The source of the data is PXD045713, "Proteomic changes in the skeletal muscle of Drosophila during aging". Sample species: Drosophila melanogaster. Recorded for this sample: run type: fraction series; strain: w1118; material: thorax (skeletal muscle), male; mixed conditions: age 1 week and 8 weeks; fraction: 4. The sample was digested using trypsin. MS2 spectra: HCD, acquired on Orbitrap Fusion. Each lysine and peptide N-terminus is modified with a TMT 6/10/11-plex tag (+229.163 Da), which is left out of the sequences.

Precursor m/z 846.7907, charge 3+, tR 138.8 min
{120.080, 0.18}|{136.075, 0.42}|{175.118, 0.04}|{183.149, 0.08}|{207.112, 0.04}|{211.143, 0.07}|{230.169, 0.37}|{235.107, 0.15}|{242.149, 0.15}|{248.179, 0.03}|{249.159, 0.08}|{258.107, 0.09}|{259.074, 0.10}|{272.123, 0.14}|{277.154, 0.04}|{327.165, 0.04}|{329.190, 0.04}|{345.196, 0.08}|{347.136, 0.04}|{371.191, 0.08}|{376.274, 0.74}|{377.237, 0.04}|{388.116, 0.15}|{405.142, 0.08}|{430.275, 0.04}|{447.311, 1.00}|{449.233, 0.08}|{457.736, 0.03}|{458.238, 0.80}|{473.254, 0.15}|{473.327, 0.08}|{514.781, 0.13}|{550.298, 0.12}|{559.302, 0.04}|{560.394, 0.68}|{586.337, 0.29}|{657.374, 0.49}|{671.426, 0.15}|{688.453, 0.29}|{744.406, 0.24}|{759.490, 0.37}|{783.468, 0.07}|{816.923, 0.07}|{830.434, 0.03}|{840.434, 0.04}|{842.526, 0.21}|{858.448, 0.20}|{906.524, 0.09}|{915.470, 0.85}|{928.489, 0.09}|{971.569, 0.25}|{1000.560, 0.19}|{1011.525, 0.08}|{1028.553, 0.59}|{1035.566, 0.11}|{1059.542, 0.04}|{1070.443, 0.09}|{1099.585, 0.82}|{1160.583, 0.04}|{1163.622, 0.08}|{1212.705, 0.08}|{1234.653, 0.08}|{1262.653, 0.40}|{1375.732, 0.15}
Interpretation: DQLASNGLAYLQEM(+15.99)AQLAK
Chance of being right: 0.99
Mods: oxidation on M14; Matched intensity: 79%; Bond coverage: 18 of 18; Measured neutral mass: 2537.350 Da; Order not shown by the fragments: none
Peak annotations:
mz,ion
136.075,Imm-Y
207.112,int. AY-CO
230.169,cleaved tag
235.107,int. AY
242.149,int. QL
249.159,int. YL-CO
258.107,int. QE
277.154,int. YL
345.196,b1
347.136,int. M(+15.99)AQ
371.191,int. LQE
376.274,y1
405.142,int. QEM(+15.99)
447.311,y2
473.254,b2
560.394,y3
586.337,b3
657.374,b4
671.426,y4-NH3
688.453,y4
744.406,b5
759.490,y5
840.434,b6-H2O
842.526,y6-CH4SO
858.448,b6
906.524,y6
915.470,b7
971.569,y7-CH4SO
1000.560,a8
1011.525,b8-NH3
1028.553,b8
1035.566,y7
1099.585,b9
1163.622,y8
1212.705,y9-CH4SO
1234.653,a10
1262.653,b10
1375.732,b11